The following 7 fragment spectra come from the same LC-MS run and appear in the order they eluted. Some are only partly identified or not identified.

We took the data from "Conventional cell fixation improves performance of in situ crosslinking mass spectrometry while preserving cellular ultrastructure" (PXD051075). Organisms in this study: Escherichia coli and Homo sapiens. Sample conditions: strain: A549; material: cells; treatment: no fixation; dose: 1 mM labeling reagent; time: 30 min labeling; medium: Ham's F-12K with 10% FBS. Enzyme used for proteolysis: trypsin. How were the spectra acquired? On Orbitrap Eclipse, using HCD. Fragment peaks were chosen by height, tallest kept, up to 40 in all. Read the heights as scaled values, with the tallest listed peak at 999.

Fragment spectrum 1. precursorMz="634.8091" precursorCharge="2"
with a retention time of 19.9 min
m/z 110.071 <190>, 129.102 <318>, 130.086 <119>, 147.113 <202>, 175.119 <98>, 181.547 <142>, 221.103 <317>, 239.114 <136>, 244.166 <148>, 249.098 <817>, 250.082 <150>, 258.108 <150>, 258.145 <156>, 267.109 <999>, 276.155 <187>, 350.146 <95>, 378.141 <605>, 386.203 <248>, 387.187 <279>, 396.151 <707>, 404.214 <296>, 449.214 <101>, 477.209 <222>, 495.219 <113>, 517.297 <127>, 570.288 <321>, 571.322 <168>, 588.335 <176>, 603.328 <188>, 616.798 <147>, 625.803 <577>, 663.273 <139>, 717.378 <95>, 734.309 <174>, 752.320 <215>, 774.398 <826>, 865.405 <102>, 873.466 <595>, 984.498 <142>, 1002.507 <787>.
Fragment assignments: y1 +K = 147.113, y2 +E = 276.155, y3 +Q = 404.214, y4 +I = 517.297, y5 +A = 588.335, y6 +E = 717.378, y7 +G = 774.398, y8 +V = 873.466, y9 +E = 1002.507, y10++ +H = 570.288, b2 +EH = 267.109, b3 +E = 396.151, b4 +V = 495.219, b7 +GEA = 752.320, b8 +I = 865.405, y1-H2O = 129.102, y1-NH3 = 130.086, y2-H2O = 258.145, y3-H2O = 386.203, y3-NH3 = 387.187, y9-H2O = 984.498, b2-H2O = 249.098, b3-H2O = 378.141, b4-H2O = 477.209, b6-H2O = 663.273, b7-H2O = 734.309, a2 = 239.114, parent-H2O++ = 625.803, int(QE) = 258.108, immonium H = 110.071
Candidate: EHEVGEAIQEK
Confidence: high

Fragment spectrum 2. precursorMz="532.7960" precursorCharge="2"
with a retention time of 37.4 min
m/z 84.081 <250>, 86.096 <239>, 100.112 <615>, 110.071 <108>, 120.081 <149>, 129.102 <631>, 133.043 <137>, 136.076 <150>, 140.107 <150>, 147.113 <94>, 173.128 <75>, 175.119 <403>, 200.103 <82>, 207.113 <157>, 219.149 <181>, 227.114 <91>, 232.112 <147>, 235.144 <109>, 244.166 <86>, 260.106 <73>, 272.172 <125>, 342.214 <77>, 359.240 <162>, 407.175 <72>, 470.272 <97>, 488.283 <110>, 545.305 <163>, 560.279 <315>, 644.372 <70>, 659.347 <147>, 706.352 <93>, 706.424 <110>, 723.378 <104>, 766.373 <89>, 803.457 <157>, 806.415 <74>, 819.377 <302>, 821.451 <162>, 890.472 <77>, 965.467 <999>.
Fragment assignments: y1 +R = 175.119, y2 +K[Propionyl] = 359.240, y5 +SFL = 706.424, y6 +D = 821.451, b6 = 706.352, b7 +K[Propionyl] = 890.472, y2-NH3 = 342.214, b2-NH3 = 227.114, immonium L/I = 86.096, immonium F = 120.081
Candidate: SRDSFLK[Propionyl]R
Confidence: fairly high

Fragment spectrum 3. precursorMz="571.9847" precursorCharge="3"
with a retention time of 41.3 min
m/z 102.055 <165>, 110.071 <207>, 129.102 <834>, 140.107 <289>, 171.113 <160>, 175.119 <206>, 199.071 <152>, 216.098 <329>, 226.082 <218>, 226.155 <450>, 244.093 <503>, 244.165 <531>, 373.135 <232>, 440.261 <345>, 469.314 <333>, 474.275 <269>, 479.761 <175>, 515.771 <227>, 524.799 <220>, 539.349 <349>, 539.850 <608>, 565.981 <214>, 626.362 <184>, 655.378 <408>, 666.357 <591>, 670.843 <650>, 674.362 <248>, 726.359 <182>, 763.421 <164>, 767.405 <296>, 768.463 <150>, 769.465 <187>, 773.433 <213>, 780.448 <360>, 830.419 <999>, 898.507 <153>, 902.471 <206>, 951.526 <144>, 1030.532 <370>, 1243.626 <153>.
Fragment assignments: y1 +R = 175.119, y4 +PAP = 440.261, y6 +PE = 666.357, y7 +T = 767.405, y8 +K[Propionyl] = 951.526, b6 = 626.362, b7 +H = 763.421, b8++ +K[Propionyl] = 474.275, b9++ +T = 524.799, parent-H2O+++ = 565.981, immonium E = 102.055, immonium H = 110.071
Candidate: RAEVLGHK[Propionyl]TPEPAPR
Confidence: low

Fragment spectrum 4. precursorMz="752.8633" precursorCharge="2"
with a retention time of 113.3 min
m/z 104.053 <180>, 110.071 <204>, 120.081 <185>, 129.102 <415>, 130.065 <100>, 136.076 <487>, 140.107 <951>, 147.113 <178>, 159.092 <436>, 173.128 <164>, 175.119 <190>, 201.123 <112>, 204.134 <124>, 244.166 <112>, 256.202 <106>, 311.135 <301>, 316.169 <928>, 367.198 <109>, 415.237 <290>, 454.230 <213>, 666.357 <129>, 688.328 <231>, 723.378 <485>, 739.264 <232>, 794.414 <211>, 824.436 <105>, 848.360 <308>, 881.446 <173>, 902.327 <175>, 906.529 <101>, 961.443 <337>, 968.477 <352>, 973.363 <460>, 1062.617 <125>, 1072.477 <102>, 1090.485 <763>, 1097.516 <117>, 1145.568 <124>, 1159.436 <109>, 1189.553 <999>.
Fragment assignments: y1 +K = 147.113, y3 +GY = 367.198, y4 +S = 454.230, y6 +SF = 688.328, y7 +C[Carbamidomethyl] = 848.360, y8 +L = 961.443, y9 +E = 1090.485, y10 +V = 1189.553, b2 +MK[Propionyl] = 316.169, b3 +V = 415.237, y1-H2O = 129.102, y9-H2O = 1072.477, immonium M = 104.053, immonium F = 120.081, immonium Y = 136.076
Candidate: MK[Propionyl]VELC[Carbamidomethyl]SFSGYK
Confidence: fairly high

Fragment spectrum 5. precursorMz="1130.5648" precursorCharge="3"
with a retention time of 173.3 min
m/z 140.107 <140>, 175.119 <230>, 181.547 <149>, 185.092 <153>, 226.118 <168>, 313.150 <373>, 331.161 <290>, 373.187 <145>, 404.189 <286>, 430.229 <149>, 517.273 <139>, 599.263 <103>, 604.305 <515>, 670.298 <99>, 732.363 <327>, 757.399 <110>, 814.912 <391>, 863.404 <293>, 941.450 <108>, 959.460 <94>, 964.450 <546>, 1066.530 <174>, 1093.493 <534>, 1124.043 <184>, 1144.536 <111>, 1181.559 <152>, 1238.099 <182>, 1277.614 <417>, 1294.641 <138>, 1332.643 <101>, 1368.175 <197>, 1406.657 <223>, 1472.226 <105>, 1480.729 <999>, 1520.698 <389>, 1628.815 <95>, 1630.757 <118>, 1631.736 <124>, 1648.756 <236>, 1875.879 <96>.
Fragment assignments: y1 +R = 175.119, y13++ = 757.399, y14 +D = 1628.815, y14++ = 814.912, y18++ = 1066.530, y19++ +D = 1124.043, y20++ +D = 1181.559, y21++ +L = 1238.099, y22++ +I = 1294.641, y23++ +F = 1368.175, y25++ +PQ = 1480.729, b3 +TTQ = 331.161, b4 +V = 430.229, y25-NH3++ = 1472.226, b2-H2O = 185.092, b3-H2O = 313.150, int(PQ) = 226.118, int(PQF) = 373.187
Candidate: TTQVPQFILDDFIQN[Deamidated]DRAAEC[Carbamidomethyl]NIVVTQPR
Confidence: fairly high

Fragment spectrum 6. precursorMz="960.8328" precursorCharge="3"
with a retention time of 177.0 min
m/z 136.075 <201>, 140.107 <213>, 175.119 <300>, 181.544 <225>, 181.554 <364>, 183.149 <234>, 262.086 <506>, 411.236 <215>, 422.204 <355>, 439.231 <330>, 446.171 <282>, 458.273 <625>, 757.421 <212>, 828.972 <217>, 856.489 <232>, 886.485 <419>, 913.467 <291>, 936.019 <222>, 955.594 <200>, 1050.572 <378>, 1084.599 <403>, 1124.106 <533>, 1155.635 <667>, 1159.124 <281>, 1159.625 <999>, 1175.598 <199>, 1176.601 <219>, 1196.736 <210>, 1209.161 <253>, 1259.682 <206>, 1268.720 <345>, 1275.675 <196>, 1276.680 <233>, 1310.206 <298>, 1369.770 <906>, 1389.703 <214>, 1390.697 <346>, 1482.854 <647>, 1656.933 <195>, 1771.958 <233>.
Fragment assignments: y1 +R = 175.119, y16 = 1771.958, y16++ = 886.485, y17++ +V = 936.019, y19++ +TQ = 1050.572, y20++ +F = 1124.106, y21++ +A = 1159.625, y22++ +V = 1209.161, y23++ +T = 1259.682, y24++ +T = 1310.206, b2 +TC[Carbamidomethyl] = 262.086, b4-H2O = 446.171
Candidate: TC[Carbamidomethyl]TTVAFTQVNSEDKGALAK[Carboxymethyl]LVEAIR
Confidence: very low
Alternatives: TC[Carbamidomethyl]TTVAFTQVNSEDK[Carboxymethyl]GALAKLVEAIR (very low)

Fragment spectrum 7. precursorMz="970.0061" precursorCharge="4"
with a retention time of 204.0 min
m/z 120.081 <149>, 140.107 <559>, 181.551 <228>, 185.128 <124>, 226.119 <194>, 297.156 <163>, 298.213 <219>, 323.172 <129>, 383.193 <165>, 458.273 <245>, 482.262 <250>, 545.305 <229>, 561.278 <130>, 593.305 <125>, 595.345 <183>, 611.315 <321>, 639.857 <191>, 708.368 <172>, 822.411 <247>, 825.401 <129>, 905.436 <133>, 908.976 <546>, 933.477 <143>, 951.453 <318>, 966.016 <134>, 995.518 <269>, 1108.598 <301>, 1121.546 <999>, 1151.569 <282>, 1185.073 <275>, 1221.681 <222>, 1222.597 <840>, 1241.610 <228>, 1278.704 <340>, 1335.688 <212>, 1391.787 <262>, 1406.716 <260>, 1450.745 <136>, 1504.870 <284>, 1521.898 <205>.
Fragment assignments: y4 = 458.273, y5 +S = 545.305, y7 +NY = 822.411, y8 +E = 951.453, y10 +SL = 1151.569, y11 +A = 1222.597, y12 +I = 1335.688, y17++ = 908.976, b8 = 611.315, b9 +P = 708.368, b11 +PQ = 933.477, b3-H2O = 226.119, b4-H2O = 297.156, b8-H2O = 593.305, int(PPQ) = 323.172, int(LPN[Deamidated]G) = 383.193, int(PN[Deamidated]GLV) = 482.262, int(PN[Deamidated]GLVI) = 595.345, immonium F = 120.081
Candidate: ATAAPAGAPPQPQDLEFTK[Propionyl]LPN[Deamidated]GLVIASLENYSPVSR
Confidence: low